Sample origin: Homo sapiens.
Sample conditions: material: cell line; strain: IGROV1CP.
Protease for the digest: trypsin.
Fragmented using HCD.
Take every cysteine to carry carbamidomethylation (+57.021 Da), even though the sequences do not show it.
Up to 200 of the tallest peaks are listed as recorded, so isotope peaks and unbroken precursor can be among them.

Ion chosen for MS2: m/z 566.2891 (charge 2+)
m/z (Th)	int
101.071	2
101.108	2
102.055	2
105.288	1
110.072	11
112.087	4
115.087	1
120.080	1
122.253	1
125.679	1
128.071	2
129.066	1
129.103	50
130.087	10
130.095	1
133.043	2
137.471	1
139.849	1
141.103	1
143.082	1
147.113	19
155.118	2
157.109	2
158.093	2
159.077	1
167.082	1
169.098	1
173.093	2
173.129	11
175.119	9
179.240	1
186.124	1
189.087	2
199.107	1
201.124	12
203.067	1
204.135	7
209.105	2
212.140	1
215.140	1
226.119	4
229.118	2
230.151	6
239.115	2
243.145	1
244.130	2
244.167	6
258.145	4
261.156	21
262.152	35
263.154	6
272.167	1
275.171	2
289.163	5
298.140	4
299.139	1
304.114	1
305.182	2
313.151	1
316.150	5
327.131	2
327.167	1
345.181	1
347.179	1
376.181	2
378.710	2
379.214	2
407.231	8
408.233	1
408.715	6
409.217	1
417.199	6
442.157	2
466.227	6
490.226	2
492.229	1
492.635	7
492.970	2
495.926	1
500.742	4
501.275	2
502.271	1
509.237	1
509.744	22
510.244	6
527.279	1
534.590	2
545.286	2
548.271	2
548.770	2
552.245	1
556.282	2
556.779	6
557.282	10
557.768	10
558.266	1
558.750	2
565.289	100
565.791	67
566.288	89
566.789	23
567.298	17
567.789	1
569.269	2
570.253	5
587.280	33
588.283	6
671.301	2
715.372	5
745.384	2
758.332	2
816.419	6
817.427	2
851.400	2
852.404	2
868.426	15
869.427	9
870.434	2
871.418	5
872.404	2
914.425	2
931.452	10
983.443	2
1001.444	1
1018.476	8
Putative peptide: LSDTKPNDNK 0.99
Molecular formula: C46H78N14O19; Explained intensity: 50%; Bond coverage: 9 of 9; Taxon: Homo sapiens; Order not shown by the fragments: none
Peak annotations: 101.108: immonium K; 129.103: y(1)-H2O; 130.087: y(1)-NH3; 147.113: y(1); 173.129: a(2); 201.124: b(2); 203.067: internal SD; 212.140: internal TK-H2O; 230.151: internal TK; 243.145: y(2)-H2O; 244.130: y(2)-NH3; 261.156: y(2); 298.140: b(3)-H2O; 304.114: internal SDT; 316.150: b(3); 327.131: internal PND; 376.181: y(3); 408.715: y(7)^2; 409.217: y(7)^2 iso1; 417.199: b(4); 466.227: y(8)^2; 490.226: y(4); 500.742: y(9)-H2O^2; 509.744: y(9)^2; 510.244: y(9)^2 iso1; 527.279: b(5)-H2O; 545.286: b(5); 557.282: prec-H2O^2; 557.768: prec-NH3^2; 558.266: prec-NH3^2 iso1; 566.288: prec^2; 566.789: prec^2 iso1; 569.269: y(5)-H2O; 570.253: y(5)-NH3; 587.280: y(5); 588.283: y(5) iso1; 715.372: y(6); 816.419: y(7); 817.427: y(7) iso1; 871.418: b(8); 914.425: y(8)-NH3; 931.452: y(8); 1001.444: y(9)-NH3; 1018.476: y(9)